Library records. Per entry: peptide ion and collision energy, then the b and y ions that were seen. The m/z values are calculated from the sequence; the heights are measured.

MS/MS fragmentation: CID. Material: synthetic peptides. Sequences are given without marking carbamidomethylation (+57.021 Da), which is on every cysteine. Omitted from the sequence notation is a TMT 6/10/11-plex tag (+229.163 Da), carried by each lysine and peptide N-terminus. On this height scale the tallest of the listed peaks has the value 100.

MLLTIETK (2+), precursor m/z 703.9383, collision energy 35
360.229 5 y4++
361.211 47 b1
376.276 20 y1
474.295 73 b2
477.323 70 y2
587.379 83 b3
606.366 66 y3
688.427 47 b4
719.450 38 y4
801.511 28 b5
820.498 100 y5
930.553 48 b6
933.582 73 y6
1031.601 12 b7
1046.666 47 y7

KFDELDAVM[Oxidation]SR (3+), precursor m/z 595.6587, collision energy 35
425.265 100 b3++
489.787 21 b4++
546.329 7 b5++
579.292 29 y5
603.842 57 b6++
639.361 21 b7++
688.895 21 b8++
762.413 7 b9++
936.445 14 y8

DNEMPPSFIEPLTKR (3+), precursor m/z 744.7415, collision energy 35
266.692 2 y2++
345.197 14 b1
422.284 80 y5++
459.240 10 b2
486.806 5 y6++
532.377 4 y2
543.348 10 y7++
588.283 59 b3
616.882 13 y8++
633.424 6 y3
660.398 7 y9++
708.924 26 y10++
719.323 100 b4
757.451 80 y11++
816.376 10 b5
822.971 46 y12++
843.561 58 y5
887.492 10 y13++
913.429 2 b6
944.514 28 y14++
972.604 20 y6
1000.461 11 b7
1029.553 28 b14++
1085.688 10 y7
1147.529 12 b8
1232.756 5 y8
1260.613 6 b9
1319.788 4 y9
1389.656 19 b10
1416.841 8 y10
1513.894 9 y11

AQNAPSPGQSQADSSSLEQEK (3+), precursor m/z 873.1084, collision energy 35
301.207 5 b1
376.276 40 y1
381.713 4 y4++
429.266 6 b2
505.318 36 y2
525.287 3 y7++
543.309 13 b3
568.803 5 y8++
614.346 54 b4
633.377 42 y3
661.836 18 y10++
711.399 9 b5
725.865 5 y11++
762.419 60 y4
769.381 24 y12++
798.431 100 b6
833.410 10 y13++
910.447 74 y15++
962.536 26 y6
1002.490 23 y17++
1038.008 6 y18++
1049.568 13 y7
1080.564 12 b9
1095.030 1 y19++
1136.600 13 y8
1167.596 8 b10
1251.627 13 y9
1295.654 9 b11
1322.664 10 y10
1366.691 8 b12
1481.718 5 b13
1568.750 4 b14
1742.814 3 b16
1855.898 1 b17

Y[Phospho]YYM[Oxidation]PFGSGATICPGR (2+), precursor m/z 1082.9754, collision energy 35
329.193 8 y3
473.200 13 b1
489.224 22 y4
602.308 7 y5
636.263 5 b2
703.356 11 y6
774.393 6 y7
799.327 18 b3
831.414 12 y8
846.879 1 y15++
918.446 5 y9
946.362 34 b4
975.468 19 y10
1043.415 100 b5
1122.536 3 y11
1190.483 8 b6
1219.589 52 y12
1247.505 4 b7
1366.624 6 y13
1391.558 1 b9
1462.595 7 b10
1529.688 4 y14
1563.643 2 b11
1676.727 3 b12
1692.751 7 y15
1836.758 6 b13
1990.832 2 b15

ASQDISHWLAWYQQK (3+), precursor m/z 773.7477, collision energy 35
301.207 1 b1
376.276 12 y1
484.754 15 b7++
504.334 11 y2
577.793 53 b8++
631.325 14 b4
632.393 28 y3
634.335 57 b9++
669.854 100 b10++
676.372 4 y8++
744.409 10 b5
762.893 10 b11++
788.417 3 y10++
795.456 35 y4
831.441 14 b6
844.425 34 b12++
902.473 2 y12++
908.454 18 b13++
968.500 10 b7
972.484 16 b14++
981.536 35 y5
1010.018 2 y14++
1052.573 33 y6
1154.579 2 b8
1165.657 14 y7
1267.663 1 b9
1338.700 1 b10
1351.736 4 y8

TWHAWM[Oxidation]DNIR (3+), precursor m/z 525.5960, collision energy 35
175.119 8 y1
288.203 4 y2
327.682 100 b3++
331.218 4 b1
332.658 1 y5++
363.200 76 b4++
402.246 25 y3
425.697 15 y6++
456.240 33 b5++
461.216 22 y7++
517.297 29 b2
529.758 1 b6++
587.271 27 b7++
622.785 1 y9++
644.293 16 b8++
654.356 53 b3
664.308 57 y5
700.835 10 b9++
725.393 27 b4
850.388 49 y6
921.425 22 y7

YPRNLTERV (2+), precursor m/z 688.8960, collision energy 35
274.187 21 y2
393.234 26 b1
444.257 3 y7++
487.785 5 b6++
492.783 13 y8++
552.306 18 b7++
617.362 28 y5
630.357 100 b8++
646.387 10 b3
731.405 10 y6
760.430 5 b4
974.562 5 b6
984.559 10 y8
1103.605 56 b7